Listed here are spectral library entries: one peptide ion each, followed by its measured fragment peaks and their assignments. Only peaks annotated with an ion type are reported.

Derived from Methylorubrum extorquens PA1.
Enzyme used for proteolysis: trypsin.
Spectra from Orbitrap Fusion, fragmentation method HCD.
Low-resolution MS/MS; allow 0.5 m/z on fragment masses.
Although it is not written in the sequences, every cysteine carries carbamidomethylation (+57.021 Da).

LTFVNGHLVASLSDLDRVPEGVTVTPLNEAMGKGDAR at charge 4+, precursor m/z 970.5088
246.1, 100.0 y2
302.2, 25.1 y6++
546.4, 14.8 y5
733.9, 38.6 y7
882.3, 20.2 b8
966.2, 38.2 precursor-H2O++++
966.8, 56.8 y28+++
1083.4, 24.9 y31+++
1154.6, 19.7 b33+++
1251.7, 23.6 b24-H2O++
1556.0, 13.8 y30++
Probability: 99%

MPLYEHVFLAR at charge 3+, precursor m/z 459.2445
110.3, 14.4 immonium H
120.1, 28.5 immonium F
136.1, 23.7 immonium Y
175.1, 39.8 y1
246.2, 13.6 y2
342.4, 13.5 b3 or y3-NH3
359.2, 31.5 y3
371.8, 64.7 y6++
415.7, 48.0 y10+++
500.4, 15.8 b8-H2O++
506.5, 100.0 y4
507.5, 24.0 y4 iso1
518.1, 85.2 y8++
574.8, 55.3 y9++
605.5, 77.1 y5
606.5, 24.5 y5 iso1
623.2, 54.3 y10++
742.6, 63.4 y6
743.7, 29.3 y6 iso1
871.6, 36.1 y7
872.7, 10.9 y7 iso1
1034.6, 40.6 y8
1035.7, 32.5 y8 iso1
Probability: 99%